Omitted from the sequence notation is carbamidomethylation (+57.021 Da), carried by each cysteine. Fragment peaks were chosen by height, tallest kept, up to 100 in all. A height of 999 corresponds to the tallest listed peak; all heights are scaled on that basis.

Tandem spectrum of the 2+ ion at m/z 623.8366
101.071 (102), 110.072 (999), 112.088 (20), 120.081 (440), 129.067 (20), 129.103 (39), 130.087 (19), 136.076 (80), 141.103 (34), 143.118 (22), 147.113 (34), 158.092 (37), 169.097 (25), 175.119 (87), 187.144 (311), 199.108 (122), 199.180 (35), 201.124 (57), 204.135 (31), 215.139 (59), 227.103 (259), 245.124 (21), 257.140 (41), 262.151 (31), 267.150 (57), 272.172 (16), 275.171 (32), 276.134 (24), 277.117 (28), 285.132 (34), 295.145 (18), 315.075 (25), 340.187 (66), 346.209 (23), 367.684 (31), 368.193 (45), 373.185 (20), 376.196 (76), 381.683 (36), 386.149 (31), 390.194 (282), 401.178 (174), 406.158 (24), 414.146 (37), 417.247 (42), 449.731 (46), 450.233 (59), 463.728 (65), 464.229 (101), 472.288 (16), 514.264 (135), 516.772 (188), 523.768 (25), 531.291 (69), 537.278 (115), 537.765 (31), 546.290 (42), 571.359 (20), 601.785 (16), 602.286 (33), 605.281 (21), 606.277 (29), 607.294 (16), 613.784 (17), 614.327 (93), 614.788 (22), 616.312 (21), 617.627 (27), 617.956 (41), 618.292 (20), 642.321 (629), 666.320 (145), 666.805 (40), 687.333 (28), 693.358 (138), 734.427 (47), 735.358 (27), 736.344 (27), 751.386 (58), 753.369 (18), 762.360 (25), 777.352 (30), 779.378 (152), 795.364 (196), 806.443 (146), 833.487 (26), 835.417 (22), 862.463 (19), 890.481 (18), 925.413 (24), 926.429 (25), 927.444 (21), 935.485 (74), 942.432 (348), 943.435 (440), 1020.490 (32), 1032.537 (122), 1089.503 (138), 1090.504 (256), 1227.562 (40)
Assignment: TLPEIFEAAAGK - 99%
Modified residues: none; Formula: C57H91N13O18; Precursor error: -1.5 ppm; Explained intensity: 20%; Bonds covered: 10 of 11; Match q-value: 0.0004; Measured neutral mass: 1245.659 Da
Peak assignments: Imm-F (120.081); y1-18 (129.103); y1-17 (130.087); y1 (147.113); a2 (187.144); y2 (204.135); b2 (215.139); y3 (275.171); y4 (346.209); y5 (417.247); y10^2 (516.772); y6 (546.290); y7 (693.358); y8 (806.443); y9 (935.485); y10 (1032.537)
Another precursor seems to contribute: REDIQHFFEEFQSR/3 at m/z 623.30, with y1 (175.119); y2 (262.151); b3 (401.178); b4 (514.264); y4 (537.278); b5 (642.321); y5 (666.320); b6 (779.378); y6 (795.364); y7 (942.432); y8 (1089.503)

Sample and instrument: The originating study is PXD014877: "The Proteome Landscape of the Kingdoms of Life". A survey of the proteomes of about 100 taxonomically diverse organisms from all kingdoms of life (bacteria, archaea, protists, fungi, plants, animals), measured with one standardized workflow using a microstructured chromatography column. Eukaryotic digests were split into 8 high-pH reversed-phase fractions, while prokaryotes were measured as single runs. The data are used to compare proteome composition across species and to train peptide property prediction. Sample details: organism: Gallus gallus; fraction: high-pH fraction 7. Proteins were subjected to digestion with trypsin. Instrument = Q Exactive; fragmentation = HCD.